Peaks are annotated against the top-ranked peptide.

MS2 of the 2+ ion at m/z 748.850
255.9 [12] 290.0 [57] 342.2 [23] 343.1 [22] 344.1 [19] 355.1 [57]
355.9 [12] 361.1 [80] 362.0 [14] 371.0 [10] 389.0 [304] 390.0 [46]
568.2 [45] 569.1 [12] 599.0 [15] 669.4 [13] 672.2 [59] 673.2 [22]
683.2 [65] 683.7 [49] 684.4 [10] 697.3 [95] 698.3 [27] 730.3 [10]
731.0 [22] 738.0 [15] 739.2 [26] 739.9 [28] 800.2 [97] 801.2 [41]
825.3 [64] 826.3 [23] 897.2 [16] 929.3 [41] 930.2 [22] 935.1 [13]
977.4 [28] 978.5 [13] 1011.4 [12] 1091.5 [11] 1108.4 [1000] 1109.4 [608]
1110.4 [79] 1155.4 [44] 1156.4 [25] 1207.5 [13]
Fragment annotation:
342.2  y3
568.2  y5
697.3  y6
825.3  y7
1108.4  y10
290.0  b3
389.0  b4
672.2  b7
800.2  b8
929.3  b9
1155.4  b11
371.0  b4-H2O
361.1  a4
739.9  parent-H2O++
390.0  b4 iso1
569.1  y5 iso1
673.2  b7 iso1
698.3  y6 iso1
801.2  b8 iso1
826.3  y7 iso1
930.2  b9 iso1
1109.4  y10 iso1
1156.4  b11 iso1
Likeliest peptide: GECVPGEQEPEPIL
Probability: 99%
Next best: nothing close
Calculated mass: 1495.6865 Da
Share of listed intensity explained: 84%
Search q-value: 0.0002
Measured neutral mass: 1495.685 Da
Specificity: one end was not made by the enzyme
Order not shown by the fragments: G1-C3, P5-E7, P10-E11, P12-L14

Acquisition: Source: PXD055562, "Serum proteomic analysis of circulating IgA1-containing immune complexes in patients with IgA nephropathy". The sample under study is from Homo sapiens. Experimental condition: material: blood serum; extract: monomeric IgA1 fraction. Protein digestion was performed with trypsin. Which instrument? LTQ Orbitrap Velos. MS2 resolution: low (0.5 m/z tolerance).